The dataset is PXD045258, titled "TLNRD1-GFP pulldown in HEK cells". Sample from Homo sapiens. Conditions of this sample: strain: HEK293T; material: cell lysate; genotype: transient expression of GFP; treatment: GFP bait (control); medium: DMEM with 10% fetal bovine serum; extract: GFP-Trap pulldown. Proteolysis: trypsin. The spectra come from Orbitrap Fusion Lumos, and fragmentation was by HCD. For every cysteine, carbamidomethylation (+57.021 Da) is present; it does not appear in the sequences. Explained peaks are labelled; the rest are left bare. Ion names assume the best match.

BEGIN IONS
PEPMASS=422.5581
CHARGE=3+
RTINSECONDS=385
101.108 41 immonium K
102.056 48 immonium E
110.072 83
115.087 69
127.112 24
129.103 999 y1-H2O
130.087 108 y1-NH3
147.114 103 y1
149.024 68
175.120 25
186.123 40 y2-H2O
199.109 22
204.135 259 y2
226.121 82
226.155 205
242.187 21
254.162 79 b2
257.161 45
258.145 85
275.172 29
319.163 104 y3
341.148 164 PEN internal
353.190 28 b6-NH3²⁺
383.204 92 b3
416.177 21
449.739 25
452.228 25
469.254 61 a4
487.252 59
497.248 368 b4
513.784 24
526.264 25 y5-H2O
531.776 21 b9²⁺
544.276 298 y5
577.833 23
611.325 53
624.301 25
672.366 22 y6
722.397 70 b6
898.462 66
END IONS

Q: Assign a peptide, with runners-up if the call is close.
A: RPENPKPQDGK
Match probability: 0.99
Also possible: none found

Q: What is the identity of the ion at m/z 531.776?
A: m/z 531.776 corresponds to b9²⁺, i.e. the first 9 residues (RPENPKPQD), charge 2+.

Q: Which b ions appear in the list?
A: b2, b3, b4, b6 and b9.